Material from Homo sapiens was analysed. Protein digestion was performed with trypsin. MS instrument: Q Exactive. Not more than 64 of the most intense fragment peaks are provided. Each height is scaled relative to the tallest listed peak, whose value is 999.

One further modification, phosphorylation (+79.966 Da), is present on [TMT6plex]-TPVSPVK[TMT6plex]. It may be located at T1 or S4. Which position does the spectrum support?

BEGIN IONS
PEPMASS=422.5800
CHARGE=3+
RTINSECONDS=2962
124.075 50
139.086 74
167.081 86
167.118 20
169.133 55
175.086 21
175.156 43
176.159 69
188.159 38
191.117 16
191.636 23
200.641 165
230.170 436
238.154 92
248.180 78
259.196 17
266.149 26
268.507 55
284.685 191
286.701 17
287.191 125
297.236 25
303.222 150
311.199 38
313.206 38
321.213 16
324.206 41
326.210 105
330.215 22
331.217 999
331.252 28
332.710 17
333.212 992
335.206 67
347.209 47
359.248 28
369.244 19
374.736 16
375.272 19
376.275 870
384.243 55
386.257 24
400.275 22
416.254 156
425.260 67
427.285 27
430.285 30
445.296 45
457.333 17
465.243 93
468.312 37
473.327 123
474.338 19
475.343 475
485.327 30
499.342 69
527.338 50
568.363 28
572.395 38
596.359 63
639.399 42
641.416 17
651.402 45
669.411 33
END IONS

The modification must be on S4, not on T1, to fit b1+ at 331.217 and b3+ at 527.338. [TMT6plex]-TPVS[Phospho]PVK[TMT6plex], modified at S4.

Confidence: 99%
Fragment matches: 376.28 y1+, 475.34 y2+, 572.40 y3+, 286.70 y3++, 331.22 b1+, 527.34 b3+, 359.25 y1-NH3+, 457.33 y2-H2O+, 641.42 y4-H3PO4+, 321.21 y4-H3PO4++, 596.36 b4-H3PO4+, 303.22 a1+, 400.28 a2+, 499.34 a3+, 230.17 intact tag